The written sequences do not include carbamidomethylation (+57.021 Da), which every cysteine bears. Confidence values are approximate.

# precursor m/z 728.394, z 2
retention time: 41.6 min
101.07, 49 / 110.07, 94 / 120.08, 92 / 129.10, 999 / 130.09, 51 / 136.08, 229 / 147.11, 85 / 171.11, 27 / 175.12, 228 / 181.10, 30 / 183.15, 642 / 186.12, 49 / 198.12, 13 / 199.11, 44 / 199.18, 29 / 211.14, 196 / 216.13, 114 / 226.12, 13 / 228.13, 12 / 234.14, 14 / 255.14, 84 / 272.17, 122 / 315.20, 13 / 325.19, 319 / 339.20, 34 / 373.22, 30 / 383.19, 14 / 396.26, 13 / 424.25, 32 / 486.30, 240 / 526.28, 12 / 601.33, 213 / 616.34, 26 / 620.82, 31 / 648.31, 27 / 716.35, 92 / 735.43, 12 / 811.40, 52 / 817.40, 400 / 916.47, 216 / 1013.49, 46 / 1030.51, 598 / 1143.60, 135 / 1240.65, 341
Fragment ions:
175.12: y1
272.17: y2
373.22: y3
486.30: y4
601.33: y5
716.35: y6
817.40: y7
916.47: y8
1030.51: y9
1143.60: y10
1240.65: y11
620.82: y11^2
216.13: b2
255.14: y2-NH3
1013.49: y9-NH3
198.12: b2-H2O
199.11: b2-NH3
183.15: int PI-CO
211.14: int PI
228.13: int IN
325.19: int PIN
424.25: int PINV
Leading candidate: SKPINVTDDITPR, probability 0.99
Modifications: none
Formula: C62H106N18O22
Theoretical neutral mass: 1454.7729 Da
Intensity explained: 68%
Cleavages seen: 11 of 12
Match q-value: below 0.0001
Measured neutral mass: 1454.773 Da

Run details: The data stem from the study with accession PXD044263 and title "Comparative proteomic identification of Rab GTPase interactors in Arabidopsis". The biological material was derived from Arabidopsis thaliana. The study sought candidate interactors of post-Golgi Rab GTPases in Arabidopsis roots. GFP-tagged RAB-A5c, RAB-A2a and RAB-G3f were pulled down with anti-GFP beads from crosslinked microsomes, with untagged wild-type Col-0 plants as control, about three replicates per line. Interactor lists were ranked by comparing the proteomes. Proteolysis: trypsin. MS/MS acquired on Q Exactive.